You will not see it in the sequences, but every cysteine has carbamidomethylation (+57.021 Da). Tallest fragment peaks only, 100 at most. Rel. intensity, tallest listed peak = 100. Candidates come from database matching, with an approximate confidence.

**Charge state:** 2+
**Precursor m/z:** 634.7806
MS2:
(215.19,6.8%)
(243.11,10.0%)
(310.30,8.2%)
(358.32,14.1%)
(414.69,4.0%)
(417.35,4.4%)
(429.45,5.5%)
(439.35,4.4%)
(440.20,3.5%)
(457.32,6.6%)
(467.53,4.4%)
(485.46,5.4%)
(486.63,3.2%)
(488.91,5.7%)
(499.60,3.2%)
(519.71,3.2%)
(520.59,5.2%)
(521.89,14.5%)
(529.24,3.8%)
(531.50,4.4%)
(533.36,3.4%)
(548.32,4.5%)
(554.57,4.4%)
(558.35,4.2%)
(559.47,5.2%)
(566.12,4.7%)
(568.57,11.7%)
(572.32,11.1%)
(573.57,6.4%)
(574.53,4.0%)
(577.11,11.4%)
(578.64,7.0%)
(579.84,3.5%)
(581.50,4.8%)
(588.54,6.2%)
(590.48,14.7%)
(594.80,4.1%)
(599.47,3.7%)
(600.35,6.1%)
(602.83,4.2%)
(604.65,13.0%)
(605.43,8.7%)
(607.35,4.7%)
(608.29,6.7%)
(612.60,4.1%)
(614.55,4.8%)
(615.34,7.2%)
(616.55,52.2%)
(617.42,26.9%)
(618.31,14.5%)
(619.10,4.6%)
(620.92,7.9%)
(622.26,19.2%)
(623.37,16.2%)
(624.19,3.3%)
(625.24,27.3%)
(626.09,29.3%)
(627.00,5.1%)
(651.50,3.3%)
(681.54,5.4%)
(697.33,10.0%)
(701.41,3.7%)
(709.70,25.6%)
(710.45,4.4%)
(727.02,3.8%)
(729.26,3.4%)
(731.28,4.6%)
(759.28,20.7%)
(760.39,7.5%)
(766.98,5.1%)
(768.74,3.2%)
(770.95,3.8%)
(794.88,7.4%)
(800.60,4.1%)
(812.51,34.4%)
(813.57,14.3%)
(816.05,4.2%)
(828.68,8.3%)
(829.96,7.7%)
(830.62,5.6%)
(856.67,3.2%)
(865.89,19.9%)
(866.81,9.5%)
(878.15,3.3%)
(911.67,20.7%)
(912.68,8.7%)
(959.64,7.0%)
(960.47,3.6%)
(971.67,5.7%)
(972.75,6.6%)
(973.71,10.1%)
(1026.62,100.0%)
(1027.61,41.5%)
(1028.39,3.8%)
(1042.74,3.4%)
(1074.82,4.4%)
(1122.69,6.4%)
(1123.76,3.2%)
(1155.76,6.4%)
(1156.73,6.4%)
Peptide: LEDVDEEEYK - 99%
Chemical formula: C54H81N11O24 | Precursor error: +0.8 ppm | Backbone bonds with an ion: 9 of 9 | Neutral mass: 1267.547 Da | Stretches of unproven order: none
Marked peaks:
mz,ion
310.30,y2
568.57,y4
697.33,y5
812.51,y6
911.67,y7
1026.62,y8
1155.76,y9
243.11,b2
358.32,b3
457.32,b4
572.32,b5
701.41,b6
830.62,b7
959.64,b8
1122.69,b9
215.19,a2
429.45,a4
626.09,prec-H2O++
813.57,y6 isotope
912.68,y7 isotope
960.47,b8 isotope
1027.61,y8 isotope
1123.76,b9 isotope

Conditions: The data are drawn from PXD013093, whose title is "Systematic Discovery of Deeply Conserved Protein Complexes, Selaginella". Organism of origin: Selaginella moellendorffii. Conditions of this sample: run type: fraction series; material: green tissue; extract: native protein extract, size exclusion chromatography; fraction: SEC fraction 30. For digestion, trypsin was used. Instrument for these spectra: Orbitrap Fusion Lumos. MS2 resolution: low (0.5 m/z tolerance).